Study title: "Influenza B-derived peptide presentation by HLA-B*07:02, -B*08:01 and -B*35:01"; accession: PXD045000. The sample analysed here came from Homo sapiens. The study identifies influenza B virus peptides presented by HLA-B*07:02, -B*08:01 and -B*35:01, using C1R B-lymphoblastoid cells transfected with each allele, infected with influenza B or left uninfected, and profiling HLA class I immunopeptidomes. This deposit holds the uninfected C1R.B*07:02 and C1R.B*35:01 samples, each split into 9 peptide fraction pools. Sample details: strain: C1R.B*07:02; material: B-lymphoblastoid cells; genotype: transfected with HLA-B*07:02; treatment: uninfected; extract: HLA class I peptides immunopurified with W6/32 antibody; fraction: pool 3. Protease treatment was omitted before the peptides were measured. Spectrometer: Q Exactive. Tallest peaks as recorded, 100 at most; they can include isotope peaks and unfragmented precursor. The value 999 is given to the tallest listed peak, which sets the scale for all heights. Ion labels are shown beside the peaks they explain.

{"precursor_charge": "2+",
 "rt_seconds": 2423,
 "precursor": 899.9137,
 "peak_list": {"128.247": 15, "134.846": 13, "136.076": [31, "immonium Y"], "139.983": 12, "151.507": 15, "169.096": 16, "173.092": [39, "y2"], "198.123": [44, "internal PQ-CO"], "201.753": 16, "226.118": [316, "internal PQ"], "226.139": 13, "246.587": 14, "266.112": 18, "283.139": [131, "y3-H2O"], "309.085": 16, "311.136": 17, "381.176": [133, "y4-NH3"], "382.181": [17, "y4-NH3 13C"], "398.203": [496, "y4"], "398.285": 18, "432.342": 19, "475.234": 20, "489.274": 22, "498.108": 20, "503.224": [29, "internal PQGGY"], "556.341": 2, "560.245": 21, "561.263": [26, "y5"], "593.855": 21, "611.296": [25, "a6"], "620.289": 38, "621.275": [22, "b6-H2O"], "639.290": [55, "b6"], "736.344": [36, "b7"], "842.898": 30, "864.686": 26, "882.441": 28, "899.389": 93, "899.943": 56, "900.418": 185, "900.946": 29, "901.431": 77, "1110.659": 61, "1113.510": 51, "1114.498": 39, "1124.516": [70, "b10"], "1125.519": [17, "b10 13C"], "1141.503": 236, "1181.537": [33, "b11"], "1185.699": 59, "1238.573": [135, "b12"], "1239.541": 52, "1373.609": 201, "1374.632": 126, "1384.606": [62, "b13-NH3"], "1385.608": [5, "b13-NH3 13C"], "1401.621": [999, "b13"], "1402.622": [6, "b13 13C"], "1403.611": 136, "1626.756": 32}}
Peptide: YPHGPSPYPQGGYPQGP
Assignment confidence: fairly high
Alternatives: none
Modifications: none
Monoisotopic mass: 1797.8111 Da
Explained intensity: 59%
From protein: Protein lifeguard 1 (GRINA, Q7Z429)